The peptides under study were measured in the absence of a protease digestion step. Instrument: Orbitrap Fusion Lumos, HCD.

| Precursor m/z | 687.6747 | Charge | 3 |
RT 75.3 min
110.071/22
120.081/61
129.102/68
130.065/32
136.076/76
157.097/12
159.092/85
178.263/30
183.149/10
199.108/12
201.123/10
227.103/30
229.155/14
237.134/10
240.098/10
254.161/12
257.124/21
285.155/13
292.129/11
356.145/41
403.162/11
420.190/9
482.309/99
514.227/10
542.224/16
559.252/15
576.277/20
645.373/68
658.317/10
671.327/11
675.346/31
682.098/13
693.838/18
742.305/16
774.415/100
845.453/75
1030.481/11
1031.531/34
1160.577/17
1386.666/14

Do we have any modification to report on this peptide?
No modification to report.

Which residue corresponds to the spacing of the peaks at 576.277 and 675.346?
Gap of 99.069 observed, consistent with residue mass 99.068 for valine (V).

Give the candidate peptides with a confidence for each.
{"GVQQYVPEEWAEYPRPI": "99%"}

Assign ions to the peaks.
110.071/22 unassigned
120.081/61 unassigned
129.102/68 a2
130.065/32 unassigned
136.076/76 imm Y
157.097/12 b2
159.092/85 imm W
178.263/30 unassigned
183.149/10 unassigned
199.108/12 internal PE-CO
201.123/10 unassigned
227.103/30 internal PE
229.155/14 y2
237.134/10 unassigned
240.098/10 unassigned
254.161/12 internal PR
257.124/21 internal QQ
285.155/13 b3
292.129/11 internal QY
356.145/41 internal PEE
403.162/11 unassigned
420.190/9 internal QQY
482.309/99 y4
514.227/10 unassigned
542.224/16 internal PEEW
559.252/15 b5-NH3
576.277/20 b5
645.373/68 y5
658.317/10 b6-NH3
671.327/11 unassigned
675.346/31 b6
682.098/13 unassigned
693.838/18 y11++
742.305/16 internal PEEWAE
774.415/100 y6
845.453/75 y7
1030.481/11 b9
1031.531/34 y8
1160.577/17 y9
1386.666/14 y11

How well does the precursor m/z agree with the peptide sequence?
The deviation from the calculated m/z of 687.6741 is +0.9 ppm.

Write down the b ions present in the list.
b2, b3, b5, b6 and b9.

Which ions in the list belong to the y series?
y2, y4, y5, y6, y7, y8, y9 and y11.

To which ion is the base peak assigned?
m/z 774.415 corresponds to y6, i.e. the last 6 residues (EYPRPI), charge 1+.